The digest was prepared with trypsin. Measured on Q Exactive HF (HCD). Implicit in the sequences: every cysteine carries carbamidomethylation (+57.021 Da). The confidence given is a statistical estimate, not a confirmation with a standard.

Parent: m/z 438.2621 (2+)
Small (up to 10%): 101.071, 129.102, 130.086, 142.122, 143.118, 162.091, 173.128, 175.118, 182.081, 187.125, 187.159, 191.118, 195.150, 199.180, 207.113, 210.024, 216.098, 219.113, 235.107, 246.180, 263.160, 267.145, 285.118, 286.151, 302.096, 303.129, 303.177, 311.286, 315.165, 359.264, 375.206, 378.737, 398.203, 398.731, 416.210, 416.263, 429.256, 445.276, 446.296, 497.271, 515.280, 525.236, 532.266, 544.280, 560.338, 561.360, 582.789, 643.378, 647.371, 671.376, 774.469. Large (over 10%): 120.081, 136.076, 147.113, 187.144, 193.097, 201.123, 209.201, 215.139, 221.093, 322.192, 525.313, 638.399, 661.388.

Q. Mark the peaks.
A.
| m/z | ion |
|---|---|
| 147.113 | y1 +K |
| 246.180 | y2 +V |
| 359.264 | y3 +L |
| 446.296 | y4 +S |
| 560.338 | y5 +N |
| 661.388 | y6 +T |
| 774.469 | y7 +L |
| 215.139 | b2 +TL |
| 129.102 | y1-H2O |
| 130.086 | y1-NH3 |
| 643.378 | y6-H2O |
| 322.192 | y6-H2O^2+ |
| 378.737 | y7-H2O^2+ |
| 187.144 | a2 |
| 429.256 | precursor-H2O^2+ |
| 173.128 | int. SL-CO |
| 201.123 | int. SL |
| 216.098 | int. TN |
| 285.118 | int. TNS-H2O |
| 303.129 | int. TNS |
| 315.165 | int. NSL |
| 416.210 | int. LTNS |

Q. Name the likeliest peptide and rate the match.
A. TLTNSLVK (0.99)

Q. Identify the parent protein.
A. AlwI family type II restriction endonuclease (BSQ49_12155, A0A3S6QTC6, Liquorilactobacillus hordei), residues 80 to 87.